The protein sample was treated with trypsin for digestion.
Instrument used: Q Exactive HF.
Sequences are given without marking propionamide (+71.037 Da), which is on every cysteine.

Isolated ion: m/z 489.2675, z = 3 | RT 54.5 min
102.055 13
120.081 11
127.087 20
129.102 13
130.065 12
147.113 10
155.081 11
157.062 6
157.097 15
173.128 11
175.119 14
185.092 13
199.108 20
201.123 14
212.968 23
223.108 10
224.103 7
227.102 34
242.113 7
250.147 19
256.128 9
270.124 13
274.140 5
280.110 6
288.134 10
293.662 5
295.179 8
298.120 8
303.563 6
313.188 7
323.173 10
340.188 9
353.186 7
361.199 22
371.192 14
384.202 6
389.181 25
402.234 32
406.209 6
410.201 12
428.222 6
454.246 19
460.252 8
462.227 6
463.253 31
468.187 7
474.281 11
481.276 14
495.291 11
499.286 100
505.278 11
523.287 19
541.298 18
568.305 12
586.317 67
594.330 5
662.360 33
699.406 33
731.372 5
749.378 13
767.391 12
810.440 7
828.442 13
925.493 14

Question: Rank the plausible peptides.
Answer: GPSVSIPELSPPGTK
Match confidence: secure

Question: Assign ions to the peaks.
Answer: 499.286 y5, 586.317 y6, 227.102 int(PE), 699.406 y7, 402.234 y4, 463.253 y9++, 127.087 a2, 199.108 int(PE-CO), 250.147 y5++, 523.287 b6-H2O, 454.246 y9-H2O++, 541.298 b6, 157.097 int(PS-CO), 481.276 y5-H2O, 371.192 int(PSVS), 925.493 y9, 201.123 int(SI), 749.378 b8-H2O, 102.055 immonium E, 185.092 int(PS), 129.102 y1-H2O, 828.442 y8, 410.201 b5-H2O, 568.305 y6-H2O, 767.391 b8, 155.081 b2, 173.128 int(SI-CO), 323.173 b4-H2O, 147.113 y1, 256.128 int(PGT), 340.188 int(IPE), 224.103 b3-H2O, 810.440 y8-H2O, 242.113 b3, 406.209 y8-NH3++, 293.662 y6++, 274.140 int(SVS)

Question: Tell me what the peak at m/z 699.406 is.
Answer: Identity of m/z 699.406: y7 - the last 7 residues (LSPPGTK), charge 1+.

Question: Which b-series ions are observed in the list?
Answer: b2, b3, b6 and b8.

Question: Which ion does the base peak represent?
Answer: m/z 499.286: y5, the last 5 residues (PPGTK), charge 1+.

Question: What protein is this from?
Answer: Cadherin-16 (CDH16, Q5E9G7), residues 340 to 354.